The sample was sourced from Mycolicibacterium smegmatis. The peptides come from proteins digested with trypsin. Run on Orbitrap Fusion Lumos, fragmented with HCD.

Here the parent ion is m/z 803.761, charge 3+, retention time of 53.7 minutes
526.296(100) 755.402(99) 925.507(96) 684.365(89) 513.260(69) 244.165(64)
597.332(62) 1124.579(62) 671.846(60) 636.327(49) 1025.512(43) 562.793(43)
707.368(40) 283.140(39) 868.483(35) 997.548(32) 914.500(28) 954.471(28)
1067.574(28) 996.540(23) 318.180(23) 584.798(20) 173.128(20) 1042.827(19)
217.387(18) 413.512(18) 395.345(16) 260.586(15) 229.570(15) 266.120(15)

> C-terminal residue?
K, that is, lysine.

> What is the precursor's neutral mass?
It comes to 2408.261 Da, via (m/z − 1.00728) × 3.

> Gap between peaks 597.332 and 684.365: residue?
For a gap of 87.033, the match is serine (S), with residue mass 87.032.

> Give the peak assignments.
y2+ = 244.165, internal APN = 283.140, internal AVF = 318.180, b12++ = 513.260, y5+ = 526.296, b13++ = 562.793, y6+ = 597.332, b14++ = 636.327, b15++ = 671.846, y7+ = 684.365, b16++ = 707.368, y8+ = 755.402, y9+ = 868.483, y10+ = 925.507, b11+ = 954.471, y11+ = 996.540, b12+ = 1025.512, y12+ = 1067.574, b13+ = 1124.579

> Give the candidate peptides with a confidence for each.
GLVGHGFGASAAVFAAAGLASAPNAPK, probability 0.99

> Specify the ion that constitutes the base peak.
m/z 526.296 represents y5+, namely the last 5 residues (PNAPK), charge 1+.

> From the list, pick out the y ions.
y2, y5, y6, y7, y8, y9, y10, y11 and y12.